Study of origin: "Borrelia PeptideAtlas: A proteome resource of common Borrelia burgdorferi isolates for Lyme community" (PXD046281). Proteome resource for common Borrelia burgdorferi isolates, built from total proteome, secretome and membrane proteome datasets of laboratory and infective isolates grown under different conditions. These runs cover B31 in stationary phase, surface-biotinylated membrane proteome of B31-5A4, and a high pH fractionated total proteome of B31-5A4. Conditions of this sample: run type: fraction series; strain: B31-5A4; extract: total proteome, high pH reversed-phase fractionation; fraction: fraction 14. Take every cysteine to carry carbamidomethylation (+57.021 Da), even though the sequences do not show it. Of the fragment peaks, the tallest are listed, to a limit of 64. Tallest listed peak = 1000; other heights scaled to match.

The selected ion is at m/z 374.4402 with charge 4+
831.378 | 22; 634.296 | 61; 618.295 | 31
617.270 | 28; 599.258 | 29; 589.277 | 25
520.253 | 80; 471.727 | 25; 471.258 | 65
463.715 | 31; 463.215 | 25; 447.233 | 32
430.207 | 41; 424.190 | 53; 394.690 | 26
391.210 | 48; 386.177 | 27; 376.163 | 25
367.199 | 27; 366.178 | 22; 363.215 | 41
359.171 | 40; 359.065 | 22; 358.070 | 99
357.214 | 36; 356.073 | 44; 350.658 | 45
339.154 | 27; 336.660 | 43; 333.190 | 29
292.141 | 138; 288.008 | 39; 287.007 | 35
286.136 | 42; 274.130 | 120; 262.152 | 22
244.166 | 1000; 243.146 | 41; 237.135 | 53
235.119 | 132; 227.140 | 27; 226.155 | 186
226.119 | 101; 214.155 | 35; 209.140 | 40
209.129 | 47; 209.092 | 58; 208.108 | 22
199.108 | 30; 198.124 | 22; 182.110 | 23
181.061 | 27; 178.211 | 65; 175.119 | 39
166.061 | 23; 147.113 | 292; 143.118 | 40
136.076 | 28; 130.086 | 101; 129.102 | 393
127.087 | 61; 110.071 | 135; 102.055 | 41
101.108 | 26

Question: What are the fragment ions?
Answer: y2 (244.166); y1-18 (129.102); y1 (147.113); y2-18 (226.155); b3 (292.141); H immonium (110.071); int(PH) (235.119); b3-18 (274.130); y1-17 (130.086); b5 (520.253); int(NKID) (471.258); b6 (634.296); a2 (127.087); int(HV) (237.135); b4 (391.210); int(NK) (243.146); a4 (363.215); E immonium (102.055); int(HV-28) (209.140); int(KID) (357.214); b6-17 (617.270); y2-17 (227.140); K immonium (101.108); b8-64 (831.378); int(HVE) (366.178)

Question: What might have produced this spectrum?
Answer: GPHVENM(+15.99)NKIDPK (prob. 99%)

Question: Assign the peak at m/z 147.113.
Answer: m/z 147.113 is assigned as y1, that is, the last residue (K), charge 1+.

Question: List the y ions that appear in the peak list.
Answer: y1 and y2.

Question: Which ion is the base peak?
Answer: m/z 244.166 represents y2, namely the last 2 residues (PK), charge 1+.

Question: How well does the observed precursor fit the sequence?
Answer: The error is +1.4 ppm, given a calculated m/z of 374.4397.